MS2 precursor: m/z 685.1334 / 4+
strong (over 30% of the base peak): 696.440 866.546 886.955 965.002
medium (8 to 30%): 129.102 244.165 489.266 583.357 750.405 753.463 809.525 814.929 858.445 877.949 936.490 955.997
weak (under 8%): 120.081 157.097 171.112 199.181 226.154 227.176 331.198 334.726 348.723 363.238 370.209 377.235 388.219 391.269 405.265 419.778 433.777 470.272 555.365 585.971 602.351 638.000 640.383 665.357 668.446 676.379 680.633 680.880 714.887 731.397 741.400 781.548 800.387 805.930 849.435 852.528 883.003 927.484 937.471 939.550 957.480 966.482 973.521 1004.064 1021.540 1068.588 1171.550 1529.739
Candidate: ARELLLLGVGSEAVRAELEEITGSPK, confident, 99%
Elemental formula: C119H205N33O40; Precursor error: +0.9 ppm; Matched intensity: 89%
Assignments:
129.102 y1-H2O
157.097 y3-H2O++
171.112 internal LG
199.181 internal LL-CO
226.154 y2-H2O
227.176 internal LL
244.165 y2
331.198 y3
348.723 b6++
370.209 y4-H2O
388.219 y4
405.265 b7++
433.777 b8++
470.272 b4
489.266 y5
555.365 a5
583.357 b5
602.351 y6
665.357 y12++
668.446 a6
680.633 p-H2O++++
680.880 p-NH3++++
696.440 b6
714.887 y13++
731.397 y7
741.400 y14-H2O++
750.405 y14++
805.930 y15-H2O++
809.525 b7
814.929 y15++
849.435 y16-H2O++
858.445 y16++
866.546 b8
877.949 y17-H2O++
883.003 b17++
886.955 y17++
927.484 y18-H2O++
936.490 y18++
939.550 b18++
955.997 y19-H2O++
965.002 y19++
973.521 y9
1004.064 b19++
1021.540 y20++
1068.588 b20++

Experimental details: Experimental condition: run type: standard. Fragmentation was carried out by HCD. Source: synthetic peptides.